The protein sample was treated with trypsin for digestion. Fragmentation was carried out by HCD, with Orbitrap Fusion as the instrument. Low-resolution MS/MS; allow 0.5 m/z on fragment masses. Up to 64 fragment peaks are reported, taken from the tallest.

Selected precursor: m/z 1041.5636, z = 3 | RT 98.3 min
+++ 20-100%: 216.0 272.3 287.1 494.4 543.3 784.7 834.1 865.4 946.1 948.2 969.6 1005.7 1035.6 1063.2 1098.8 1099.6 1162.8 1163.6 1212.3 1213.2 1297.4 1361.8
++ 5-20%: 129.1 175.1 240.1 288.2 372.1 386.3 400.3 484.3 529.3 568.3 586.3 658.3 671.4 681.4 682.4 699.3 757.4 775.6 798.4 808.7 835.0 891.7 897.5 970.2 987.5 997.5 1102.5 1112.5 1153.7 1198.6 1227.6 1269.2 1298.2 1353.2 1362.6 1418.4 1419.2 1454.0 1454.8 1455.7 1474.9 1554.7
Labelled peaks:
| m/z | ion |
|---|---|
| 175.1 | y1 +R |
| 543.3 | y4 +VLR |
| 272.3 | y4^2 |
| 658.3 | y5 +D |
| 757.4 | y6 +V |
| 1063.2 | y19^2 |
| 1098.8 | y20^2 +A |
| 1162.8 | y21^2 +K |
| 1212.3 | y22^2 +V |
| 808.7 | y22^3 |
| 1269.2 | y23^2 +L |
| 1297.4 | y24^2 +G |
| 970.2 | y27^3 +AIE |
| 216.0 | b2 +SQ |
| 287.1 | b3 +A |
| 400.3 | b4 +I |
| 529.3 | b5 +E |
| 586.3 | b6 +G |
| 699.3 | b7 +L |
| 798.4 | b8 +V |
| 997.5 | b10 +KA |
| 1474.9 | b28^2 |
| 1353.2 | y25-H2O^2 |
| 568.3 | b6-H2O |
| 681.4 | b7-H2O |
| 372.1 | a4 |
| 1198.6 | a12 |
| 1035.6 | parent-H2O^3 |
Assignment: SQAIEGLVKANDIDVPSALIDSEVDVLRR
Assignment confidence: 98%
Formula: C134H228N38O47
Calculated monoisotopic mass: 3121.6619 Da
Precursor mass error: +2.3 ppm
Explained intensity: 54%
Backbone bonds with an ion: 13 of 28
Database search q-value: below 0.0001
Observed mass: 3121.669 Da
Order taken from the database: S1-Q2, N11-E23, V26-R28